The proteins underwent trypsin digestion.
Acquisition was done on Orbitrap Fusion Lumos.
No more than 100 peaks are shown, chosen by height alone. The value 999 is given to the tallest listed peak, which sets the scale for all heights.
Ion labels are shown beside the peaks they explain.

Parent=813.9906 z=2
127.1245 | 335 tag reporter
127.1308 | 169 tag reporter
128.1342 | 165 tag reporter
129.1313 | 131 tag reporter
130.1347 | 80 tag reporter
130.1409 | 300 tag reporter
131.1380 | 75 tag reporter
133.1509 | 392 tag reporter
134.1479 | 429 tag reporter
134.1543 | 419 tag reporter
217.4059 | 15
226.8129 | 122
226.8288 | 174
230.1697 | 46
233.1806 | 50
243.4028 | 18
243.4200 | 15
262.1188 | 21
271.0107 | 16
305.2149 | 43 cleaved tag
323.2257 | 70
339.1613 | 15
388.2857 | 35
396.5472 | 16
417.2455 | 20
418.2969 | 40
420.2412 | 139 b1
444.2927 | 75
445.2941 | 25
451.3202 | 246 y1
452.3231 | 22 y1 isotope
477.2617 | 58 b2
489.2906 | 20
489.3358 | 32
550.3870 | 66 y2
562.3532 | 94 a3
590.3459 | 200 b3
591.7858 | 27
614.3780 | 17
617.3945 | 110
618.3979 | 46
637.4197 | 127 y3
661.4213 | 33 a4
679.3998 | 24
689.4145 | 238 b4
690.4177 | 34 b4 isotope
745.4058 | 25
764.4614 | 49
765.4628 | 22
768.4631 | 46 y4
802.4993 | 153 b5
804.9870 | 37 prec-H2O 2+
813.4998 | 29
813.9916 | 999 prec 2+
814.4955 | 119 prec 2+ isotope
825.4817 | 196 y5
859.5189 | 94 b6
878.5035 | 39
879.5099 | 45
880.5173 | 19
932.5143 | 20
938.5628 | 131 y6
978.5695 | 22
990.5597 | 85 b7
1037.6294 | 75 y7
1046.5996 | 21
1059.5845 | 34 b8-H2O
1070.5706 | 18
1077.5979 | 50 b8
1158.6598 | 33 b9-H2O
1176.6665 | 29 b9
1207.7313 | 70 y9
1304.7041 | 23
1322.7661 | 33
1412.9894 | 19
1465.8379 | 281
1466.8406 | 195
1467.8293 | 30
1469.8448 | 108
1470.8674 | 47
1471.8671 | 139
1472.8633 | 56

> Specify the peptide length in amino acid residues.
Residues: 10.

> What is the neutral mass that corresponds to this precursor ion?
Result 1625.967 Da; calc: (m/z − 1.00728) × 2.

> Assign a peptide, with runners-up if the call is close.
[+304.2071]-DGLVLGMSVK[+304.2071]
Posterior probability: 0.99
Close rivals: none close

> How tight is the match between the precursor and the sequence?
We calculate m/z 813.9909, so the error is -0.3 ppm.

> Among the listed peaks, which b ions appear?
b1, b2, b3, b4, b5, b6, b7, b8 and b9.